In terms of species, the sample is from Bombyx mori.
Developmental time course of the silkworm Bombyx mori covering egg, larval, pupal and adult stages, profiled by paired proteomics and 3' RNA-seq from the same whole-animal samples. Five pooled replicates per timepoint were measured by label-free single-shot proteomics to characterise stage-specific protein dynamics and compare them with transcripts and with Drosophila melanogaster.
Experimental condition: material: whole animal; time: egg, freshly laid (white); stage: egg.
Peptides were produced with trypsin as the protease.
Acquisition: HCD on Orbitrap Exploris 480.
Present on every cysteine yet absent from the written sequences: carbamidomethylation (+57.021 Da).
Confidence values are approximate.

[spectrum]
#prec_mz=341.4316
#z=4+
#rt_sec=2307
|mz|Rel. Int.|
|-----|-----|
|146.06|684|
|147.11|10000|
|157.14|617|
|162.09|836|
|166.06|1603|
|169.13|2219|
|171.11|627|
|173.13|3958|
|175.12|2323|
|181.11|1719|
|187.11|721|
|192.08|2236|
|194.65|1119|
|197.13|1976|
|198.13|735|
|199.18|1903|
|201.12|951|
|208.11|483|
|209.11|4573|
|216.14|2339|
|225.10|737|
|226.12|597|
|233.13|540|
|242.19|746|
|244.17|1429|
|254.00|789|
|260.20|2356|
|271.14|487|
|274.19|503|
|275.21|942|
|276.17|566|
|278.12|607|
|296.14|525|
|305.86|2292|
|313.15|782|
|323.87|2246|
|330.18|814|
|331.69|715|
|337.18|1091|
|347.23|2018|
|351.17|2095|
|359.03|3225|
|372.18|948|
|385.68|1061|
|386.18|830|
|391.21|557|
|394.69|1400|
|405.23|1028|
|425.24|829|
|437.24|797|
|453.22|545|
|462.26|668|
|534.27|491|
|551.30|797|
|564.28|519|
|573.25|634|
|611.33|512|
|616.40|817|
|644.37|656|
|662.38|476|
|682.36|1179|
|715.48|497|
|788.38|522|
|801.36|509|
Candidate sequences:
  SKNYAHSLDSIK | 99%
Molecular formula: C59H95N17O20; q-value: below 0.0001; Order not shown by the fragments: S1-K2, Y4-A5
Fragment ions: 147.11 y1; 260.20 y2; 347.23 y3; 462.26 y4; 662.38 y6; 331.69 y6++; 216.14 b2; 330.18 b3; 564.28 b5; 351.17 b6++; 788.38 b7; 394.69 b7++; 242.19 y2-H2O; 644.37 y6-H2O; 391.21 y7-H2O++; 198.13 b2-H2O; 313.15 b3-NH3; 385.68 b7-H2O++; 386.18 b7-NH3++; 337.18 parent-NH3++++; 296.14 internal-AHS; 453.22 internal-HSLD